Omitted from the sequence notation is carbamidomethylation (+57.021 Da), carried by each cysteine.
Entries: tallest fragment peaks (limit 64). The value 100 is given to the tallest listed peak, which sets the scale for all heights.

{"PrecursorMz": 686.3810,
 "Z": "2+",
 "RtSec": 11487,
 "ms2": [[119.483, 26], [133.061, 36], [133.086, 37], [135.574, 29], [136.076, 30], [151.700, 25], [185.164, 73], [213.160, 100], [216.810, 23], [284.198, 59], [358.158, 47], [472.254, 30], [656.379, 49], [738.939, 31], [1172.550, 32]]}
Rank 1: VLAIGMAIEDLLGG
Reliability: 90%
Modifications: none | Molecular formula: C61H106N14O19S | Precursor error: -0.4 ppm | Share of listed intensity explained: 58% | Cleavages seen: 4 of 13 | Protein: Amidase (L490_2816, A0ABR4RC03) | Organism: Bordetella bronchiseptica | Measured neutral mass: 1370.747 Da
Marked peaks:
mz,ion
133.06,y2
185.16,a2
213.16,b2
284.20,b3
358.16,int IED
656.38,b7

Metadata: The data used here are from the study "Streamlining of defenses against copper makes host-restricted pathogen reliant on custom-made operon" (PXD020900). Sample: Bordetella bronchiseptica. The study examines how Bordetella species cope with copper excess. Bacteria grown in Stainer-Scholte medium with or without 2 mM CuSO4 were analysed by shotgun proteomics of soluble and insoluble fractions to find copper-induced proteins. Proteolytic enzyme: trypsin. Instrument | Q Exactive.